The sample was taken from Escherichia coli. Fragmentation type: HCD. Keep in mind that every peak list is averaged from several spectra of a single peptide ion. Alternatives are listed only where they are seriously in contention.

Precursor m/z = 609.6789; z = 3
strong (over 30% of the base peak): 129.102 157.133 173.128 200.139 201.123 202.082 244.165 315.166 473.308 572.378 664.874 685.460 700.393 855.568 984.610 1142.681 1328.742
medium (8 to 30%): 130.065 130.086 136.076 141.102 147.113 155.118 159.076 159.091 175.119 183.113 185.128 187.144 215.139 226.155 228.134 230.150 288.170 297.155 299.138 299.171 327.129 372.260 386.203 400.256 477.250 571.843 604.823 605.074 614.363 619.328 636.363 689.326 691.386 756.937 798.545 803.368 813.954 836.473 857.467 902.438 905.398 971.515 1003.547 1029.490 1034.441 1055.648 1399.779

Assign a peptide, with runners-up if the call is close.
  LSNIAGESAEGLLVTKPK: almost certain

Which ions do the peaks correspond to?
700.393 y14++; 244.165 y2; 129.102 y1-H2O; 315.166 b3; 855.568 y8; 685.460 y6; 200.139 int. NI-CO; 572.378 y5; 664.874 y13++; 473.308 y4; 173.128 a2; 201.123 b2; 157.133 int. IA-CO; 984.610 y9; 1142.681 y11; 202.082 int. SN; 1328.742 y13; 297.155 b3-H2O; 1055.648 y10; 1399.779 y14; 228.134 int. NI; 185.128 int. IA; 230.150 int. TK; 147.113 y1; 857.467 y17++; 372.260 y3; 571.843 y11++; 756.937 y15++; 813.954 y16++; 183.113 b2-H2O; 226.155 y2-H2O; 386.203 int. SNIA; 299.171 int. NIA; 130.086 y1-NH3; 798.545 y7; 691.386 y14-H2O++; 159.076 int. SA; 636.363 y12++; 1029.490 b11